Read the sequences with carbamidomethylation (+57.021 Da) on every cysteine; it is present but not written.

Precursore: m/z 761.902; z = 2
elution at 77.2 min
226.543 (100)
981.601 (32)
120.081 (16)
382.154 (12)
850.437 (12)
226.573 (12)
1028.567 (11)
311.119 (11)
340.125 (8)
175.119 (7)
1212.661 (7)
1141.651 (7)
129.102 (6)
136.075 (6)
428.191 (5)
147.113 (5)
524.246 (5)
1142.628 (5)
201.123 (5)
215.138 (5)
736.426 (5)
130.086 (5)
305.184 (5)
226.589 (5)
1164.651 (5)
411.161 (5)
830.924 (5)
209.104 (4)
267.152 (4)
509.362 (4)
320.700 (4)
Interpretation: [Acetyl]-MHAIQQQLWAVR, fairly high
Monoisotopic mass: 1521.7875 Da | Share of listed intensity explained: 15% | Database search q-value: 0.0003 | Precursor neutral mass: 1521.789 Da | Residues the ladder does not order: M1-H2, Q5-V11
Assignments:
mz,ion
175.119,y1
311.119,b2
382.154,b3
1028.567,y8
1141.651,y9

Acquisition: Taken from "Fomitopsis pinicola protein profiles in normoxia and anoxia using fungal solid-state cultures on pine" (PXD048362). Material from Fomitopsis pinicola was analysed. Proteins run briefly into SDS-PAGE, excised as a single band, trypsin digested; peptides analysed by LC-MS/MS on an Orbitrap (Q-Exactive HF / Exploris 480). The peptides come from proteins digested with trypsin. MS used: Orbitrap Exploris 480.